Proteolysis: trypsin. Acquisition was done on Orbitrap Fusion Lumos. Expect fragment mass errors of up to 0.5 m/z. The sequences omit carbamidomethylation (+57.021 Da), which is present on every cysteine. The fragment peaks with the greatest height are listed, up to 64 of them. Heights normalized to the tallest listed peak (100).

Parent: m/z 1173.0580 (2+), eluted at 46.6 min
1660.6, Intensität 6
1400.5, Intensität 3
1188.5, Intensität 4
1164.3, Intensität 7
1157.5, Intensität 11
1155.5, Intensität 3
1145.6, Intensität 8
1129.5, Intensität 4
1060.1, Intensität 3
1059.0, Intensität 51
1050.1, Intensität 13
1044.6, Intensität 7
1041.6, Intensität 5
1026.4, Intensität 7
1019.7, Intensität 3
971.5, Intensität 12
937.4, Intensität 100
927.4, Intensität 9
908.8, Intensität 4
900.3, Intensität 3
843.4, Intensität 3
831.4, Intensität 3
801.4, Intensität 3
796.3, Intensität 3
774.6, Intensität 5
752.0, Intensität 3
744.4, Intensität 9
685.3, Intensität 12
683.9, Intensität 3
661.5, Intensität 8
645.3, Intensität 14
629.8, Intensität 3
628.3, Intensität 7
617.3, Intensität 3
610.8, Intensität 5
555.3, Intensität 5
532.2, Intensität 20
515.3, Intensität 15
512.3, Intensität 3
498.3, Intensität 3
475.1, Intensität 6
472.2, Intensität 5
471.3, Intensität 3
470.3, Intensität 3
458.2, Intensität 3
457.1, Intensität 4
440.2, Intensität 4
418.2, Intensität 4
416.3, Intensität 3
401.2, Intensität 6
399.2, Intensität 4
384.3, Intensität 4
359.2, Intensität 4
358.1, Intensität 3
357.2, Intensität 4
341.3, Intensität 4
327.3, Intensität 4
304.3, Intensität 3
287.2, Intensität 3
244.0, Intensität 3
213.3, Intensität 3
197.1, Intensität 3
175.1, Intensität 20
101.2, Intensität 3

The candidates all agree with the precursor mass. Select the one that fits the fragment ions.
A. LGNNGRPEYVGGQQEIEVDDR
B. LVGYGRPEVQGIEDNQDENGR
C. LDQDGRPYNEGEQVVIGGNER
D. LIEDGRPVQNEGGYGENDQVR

Candidate C.

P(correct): 0.99
Fragment assignments: [(175.1, "y1"), (287.2, "y2-17"), (304.3, "y2"), (357.2, "b3"), (401.2, "y3-17"), (418.2, "y3"), (472.2, "b4"), (475.1, "y4"), (512.3, "b5-17"), (515.3, "y5-17"), (532.2, "y5"), (628.3, "y6-17"), (645.3, "y6"), (685.3, "b6"), (744.4, "y7"), (843.4, "y8"), (908.8, "y16^2+"), (927.4, "b8-18"), (937.4, "y17^2+"), (971.5, "y9"), (1041.6, "b9-18"), (1050.1, "y19-18^2+"), (1059.0, "y19^2+"), (1157.5, "y11"), (1188.5, "b10"), (1660.6, "y15")]